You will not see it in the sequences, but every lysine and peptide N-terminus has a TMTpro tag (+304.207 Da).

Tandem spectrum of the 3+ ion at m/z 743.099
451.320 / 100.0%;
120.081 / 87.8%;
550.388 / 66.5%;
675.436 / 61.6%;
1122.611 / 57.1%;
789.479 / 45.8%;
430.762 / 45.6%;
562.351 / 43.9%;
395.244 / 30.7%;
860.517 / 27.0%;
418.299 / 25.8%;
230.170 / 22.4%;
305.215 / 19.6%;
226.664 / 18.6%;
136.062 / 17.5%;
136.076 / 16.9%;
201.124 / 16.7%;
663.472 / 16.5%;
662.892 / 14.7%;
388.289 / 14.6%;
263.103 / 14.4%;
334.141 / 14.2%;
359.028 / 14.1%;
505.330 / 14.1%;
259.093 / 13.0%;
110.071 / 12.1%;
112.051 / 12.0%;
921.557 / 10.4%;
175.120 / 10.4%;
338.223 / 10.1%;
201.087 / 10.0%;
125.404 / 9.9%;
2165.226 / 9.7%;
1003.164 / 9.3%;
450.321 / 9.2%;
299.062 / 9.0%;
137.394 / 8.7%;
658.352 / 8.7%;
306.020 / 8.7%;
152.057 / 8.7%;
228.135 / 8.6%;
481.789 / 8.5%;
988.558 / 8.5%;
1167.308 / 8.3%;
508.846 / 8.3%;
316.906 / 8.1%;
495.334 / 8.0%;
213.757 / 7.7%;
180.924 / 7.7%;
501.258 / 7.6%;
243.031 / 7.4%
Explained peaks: 451.32 y1, 120.08 imm(F), 550.39 y2, 675.44 b4, 1122.61 b8, 789.48 b5, 562.35 b3, 860.52 b6, 418.30 b1, 305.22 whole tag, 663.47 y3, 263.10 FD internal, 334.14 AFD internal, 505.33 b2, 259.09 EE internal, 921.56 y5, 201.09 AE internal, 228.14 LN internal
Candidate peptides:
- LSGLNAFDIAEELVK	99%
Molecular formula: C89[13C]14H169N19[15N]4O30
Cleavages seen: 11 of 14
Protein match: Methyl-CpG-binding domain protein 3 (MBD3, O95983)
Location: 143-157
Observed mass: 2226.275 Da
Order not fixed by the main ion series: F7-D8, I9-A10

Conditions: In terms of species, the sample is from Homo sapiens. Experimental condition: strain: LNCaP; material: nuclear lysate. Protease: trypsin. Spectra were acquired by HCD fragmentation; the instrument was Orbitrap Exploris 480.